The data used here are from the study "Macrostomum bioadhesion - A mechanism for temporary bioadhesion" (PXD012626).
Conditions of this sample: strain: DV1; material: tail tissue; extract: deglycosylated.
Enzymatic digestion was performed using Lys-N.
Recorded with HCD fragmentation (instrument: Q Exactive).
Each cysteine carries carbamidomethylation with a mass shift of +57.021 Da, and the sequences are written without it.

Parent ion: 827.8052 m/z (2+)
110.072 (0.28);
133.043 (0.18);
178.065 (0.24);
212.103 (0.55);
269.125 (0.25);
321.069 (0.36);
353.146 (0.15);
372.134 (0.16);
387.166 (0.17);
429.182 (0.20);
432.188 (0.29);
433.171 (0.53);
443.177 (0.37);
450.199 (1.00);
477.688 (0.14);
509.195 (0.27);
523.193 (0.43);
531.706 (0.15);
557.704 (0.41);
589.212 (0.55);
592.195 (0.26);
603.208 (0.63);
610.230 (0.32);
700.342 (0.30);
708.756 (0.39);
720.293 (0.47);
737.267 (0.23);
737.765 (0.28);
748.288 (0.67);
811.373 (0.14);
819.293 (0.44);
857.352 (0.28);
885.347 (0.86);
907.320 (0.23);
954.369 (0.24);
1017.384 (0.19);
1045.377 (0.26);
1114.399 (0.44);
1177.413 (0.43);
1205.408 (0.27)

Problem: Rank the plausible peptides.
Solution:
- CCRDGVHCCPNGY	99%

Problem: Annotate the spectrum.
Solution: 353.15 (y3), 450.20 (y4), 610.23 (y5), 907.32 (y7), 321.07 (b2), 592.20 (b4), 748.29 (b6), 885.35 (b7), 443.18 (b7²⁺), 1045.38 (b8), 523.19 (b8²⁺), 1205.41 (b9), 603.21 (b9²⁺), 708.76 (b11²⁺), 737.27 (b12²⁺), 432.19 (y4-H2O), 433.17 (y4-NH3), 133.04 (a1), 720.29 (a6), 857.35 (a7), 1017.38 (a8), 1177.41 (a9), 819.29 (precursor-NH3²⁺), 212.10 (int. PN), 269.13 (int. PNG), 372.13 (int. CPN), 110.07 (H immonium), 737.77 (b12²⁺ isotope)

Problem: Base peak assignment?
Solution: Assignment for m/z 450.199: y4, i.e. the last 4 residues (PNGY), charge 1+.

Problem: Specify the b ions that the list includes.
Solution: b2, b4, b6, b7, b8, b9, b11 and b12.